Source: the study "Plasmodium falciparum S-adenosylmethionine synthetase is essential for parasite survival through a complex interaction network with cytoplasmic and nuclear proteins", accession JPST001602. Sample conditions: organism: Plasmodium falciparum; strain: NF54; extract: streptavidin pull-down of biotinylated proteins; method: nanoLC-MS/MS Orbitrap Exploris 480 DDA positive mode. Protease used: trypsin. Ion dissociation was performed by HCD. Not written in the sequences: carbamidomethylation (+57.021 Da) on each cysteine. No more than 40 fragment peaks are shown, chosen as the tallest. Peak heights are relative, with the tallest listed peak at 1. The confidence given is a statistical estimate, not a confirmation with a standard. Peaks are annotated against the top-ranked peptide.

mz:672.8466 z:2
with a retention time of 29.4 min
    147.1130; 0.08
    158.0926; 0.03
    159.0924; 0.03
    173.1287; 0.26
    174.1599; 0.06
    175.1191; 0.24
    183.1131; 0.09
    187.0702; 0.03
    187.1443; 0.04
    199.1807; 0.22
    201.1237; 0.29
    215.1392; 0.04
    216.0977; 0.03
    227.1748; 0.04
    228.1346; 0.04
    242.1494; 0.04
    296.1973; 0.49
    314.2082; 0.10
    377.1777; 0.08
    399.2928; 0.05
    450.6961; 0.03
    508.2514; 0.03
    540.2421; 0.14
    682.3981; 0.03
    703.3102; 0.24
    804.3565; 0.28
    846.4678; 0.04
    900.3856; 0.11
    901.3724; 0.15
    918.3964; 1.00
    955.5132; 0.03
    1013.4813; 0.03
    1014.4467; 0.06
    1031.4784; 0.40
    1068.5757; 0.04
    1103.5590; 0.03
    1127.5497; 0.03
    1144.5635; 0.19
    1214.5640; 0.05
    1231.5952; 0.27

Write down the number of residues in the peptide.
11 amino acid residues.

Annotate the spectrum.
y1 at 175.1191, y3 at 377.1777, y4 at 540.2421, y5 at 703.3102, y6 at 804.3565, y7 at 918.3964, y8 at 1031.4784, y9 at 1144.5635, y10 at 1231.5952, b2 at 201.1237, b3 at 314.2082, y1-NH3 at 158.0926, y7-H2O at 900.3856, y7-NH3 at 901.3724, y7-H2O++ at 450.6961, y8-NH3 at 1014.4467, y10-NH3 at 1214.5640, b2-H2O at 183.1131, b3-H2O at 296.1973, a2 at 173.1287, internal LI-CO at 199.1807, internal NT at 216.0977, internal LI at 227.1748, internal IN at 228.1346

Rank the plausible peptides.
- ISLINTYYSDR | very strong, 99%

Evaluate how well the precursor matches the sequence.
The m/z should be 672.8433 in theory, so the error is +4.8 ppm.